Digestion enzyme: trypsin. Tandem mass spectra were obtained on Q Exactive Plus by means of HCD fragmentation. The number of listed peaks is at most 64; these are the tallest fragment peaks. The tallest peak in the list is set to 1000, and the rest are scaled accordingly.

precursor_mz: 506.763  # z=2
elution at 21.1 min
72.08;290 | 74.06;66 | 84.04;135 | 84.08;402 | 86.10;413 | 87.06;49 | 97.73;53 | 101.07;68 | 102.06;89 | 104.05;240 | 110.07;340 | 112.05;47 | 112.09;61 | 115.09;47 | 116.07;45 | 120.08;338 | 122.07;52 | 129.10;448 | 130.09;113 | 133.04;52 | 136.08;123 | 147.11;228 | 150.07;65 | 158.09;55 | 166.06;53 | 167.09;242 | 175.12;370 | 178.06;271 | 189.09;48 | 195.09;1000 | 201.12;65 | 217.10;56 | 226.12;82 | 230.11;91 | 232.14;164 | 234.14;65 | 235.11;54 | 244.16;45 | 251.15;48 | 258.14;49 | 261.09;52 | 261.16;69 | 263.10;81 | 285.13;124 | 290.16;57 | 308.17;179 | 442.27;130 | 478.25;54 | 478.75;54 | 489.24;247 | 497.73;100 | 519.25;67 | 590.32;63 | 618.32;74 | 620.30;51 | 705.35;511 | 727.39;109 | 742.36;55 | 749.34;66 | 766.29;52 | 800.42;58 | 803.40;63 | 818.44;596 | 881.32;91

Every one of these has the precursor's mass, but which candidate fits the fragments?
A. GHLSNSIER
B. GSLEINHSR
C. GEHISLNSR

Pick A, GHLSNSIER.

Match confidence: 99%
What each peak is: 84.04 immonium E-H2O, 86.10 immonium L/I, 87.06 immonium N, 102.06 immonium E, 110.07 immonium H, 112.09 immonium R-NH3, 158.09 y1-NH3, 167.09 a2, 175.12 y1, 195.09 b2, 201.12 int. LS, 251.15 int. HL, 290.16 b3-H2O, 308.17 b3, 478.25 y8 2+, 478.75 y8 2+ M+1, 618.32 y5, 705.35 y6, 800.42 y7-H2O, 818.44 y7